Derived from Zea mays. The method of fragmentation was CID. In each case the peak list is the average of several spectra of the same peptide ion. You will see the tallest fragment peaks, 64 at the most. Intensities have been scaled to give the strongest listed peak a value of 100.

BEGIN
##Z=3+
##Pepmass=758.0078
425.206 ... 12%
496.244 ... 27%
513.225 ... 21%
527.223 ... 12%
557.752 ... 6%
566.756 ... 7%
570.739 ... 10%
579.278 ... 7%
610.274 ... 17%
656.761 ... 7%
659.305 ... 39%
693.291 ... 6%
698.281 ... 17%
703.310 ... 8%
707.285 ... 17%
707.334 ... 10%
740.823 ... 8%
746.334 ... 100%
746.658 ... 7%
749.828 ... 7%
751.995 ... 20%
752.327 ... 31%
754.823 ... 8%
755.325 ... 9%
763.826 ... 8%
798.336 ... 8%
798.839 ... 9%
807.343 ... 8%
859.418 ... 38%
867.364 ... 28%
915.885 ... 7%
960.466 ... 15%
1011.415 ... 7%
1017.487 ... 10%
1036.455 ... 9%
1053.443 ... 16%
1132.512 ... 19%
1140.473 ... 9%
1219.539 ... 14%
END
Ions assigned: y3 +SYR at 425.206 | y4 +A at 496.244 | y5 +Y at 659.305 | y6 +S at 746.334 | y7 +L at 859.418 | y8 +T at 960.466 | y9 +G at 1017.487 | y10 +N(deam) at 1132.512 | y10 2+ at 566.756 | y11 +S at 1219.539 | y11 2+ at 610.274 | y12 2+ +W at 703.310 | y15 2+ +HQC(cam) at 915.885 | y17 2+ +QI at 1036.455 | b5 at 579.278 | b6 +Q at 707.334 | b7 +C(cam) at 867.364 | b8 +W at 1053.443 | b8 2+ at 527.223 | b9 +S at 1140.473 | b9 2+ at 570.739 | b11 2+ +N(deam)G at 656.761 | b12 2+ +T at 707.285 | b13 2+ +L at 763.826 | b14 2+ +S at 807.343 | y10-H2O 2+ at 557.752 | b12-H2O 2+ at 698.281 | b13-H2O 2+ at 754.823 | b14-H2O 2+ at 798.336 | precursor-H2O 3+ at 751.995 | precursor-NH3 3+ at 752.327 | b13-H2O 2+ 13C at 755.325 | b14-H2O 2+ 13C at 798.839
Candidate sequences: {"AEQIHQC(cam)WSN(deam)GTLSYASYR": "very high"}
Formula: C98H142N28O33S
Monoisotopic mass: 2271.0015 Da
Intensity explained: 91%
Bond coverage: 14 of 18